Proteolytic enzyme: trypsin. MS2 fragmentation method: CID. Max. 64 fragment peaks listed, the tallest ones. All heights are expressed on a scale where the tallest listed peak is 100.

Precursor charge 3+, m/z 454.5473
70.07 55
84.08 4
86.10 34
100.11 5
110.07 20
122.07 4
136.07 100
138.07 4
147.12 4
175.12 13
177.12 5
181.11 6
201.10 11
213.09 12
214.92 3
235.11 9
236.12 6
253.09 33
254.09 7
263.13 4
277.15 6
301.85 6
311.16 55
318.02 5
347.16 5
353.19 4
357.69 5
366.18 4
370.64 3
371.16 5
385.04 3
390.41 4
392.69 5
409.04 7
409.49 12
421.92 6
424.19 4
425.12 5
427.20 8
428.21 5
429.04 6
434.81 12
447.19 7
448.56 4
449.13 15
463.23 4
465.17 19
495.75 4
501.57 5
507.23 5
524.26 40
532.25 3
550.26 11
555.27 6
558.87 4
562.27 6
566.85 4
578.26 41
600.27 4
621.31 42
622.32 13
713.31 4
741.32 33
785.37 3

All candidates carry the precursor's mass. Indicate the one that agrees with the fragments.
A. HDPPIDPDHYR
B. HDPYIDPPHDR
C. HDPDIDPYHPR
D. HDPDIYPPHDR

D fits best. The number of matched b and y ions is 3 for A, 9 for B, 6 for C and 12 for D.

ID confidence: confident
Peak assignments: 175.12 = y1, 427.20 = y3, 524.26 = y4, 621.31 = y5, 311.16 = y5 2+, 392.69 = y6 2+, 555.27 = y9 2+, 253.09 = b2, 465.17 = b4, 578.26 = b5, 741.32 = b6, 371.16 = b6 2+, 507.23 = y4-NH3, 550.26 = a5, 213.09 = internal-DP, 277.15 = internal-IY, 70.07 = imm(P), 86.10 = imm(L/I), 110.07 = imm(H), 136.07 = imm(Y)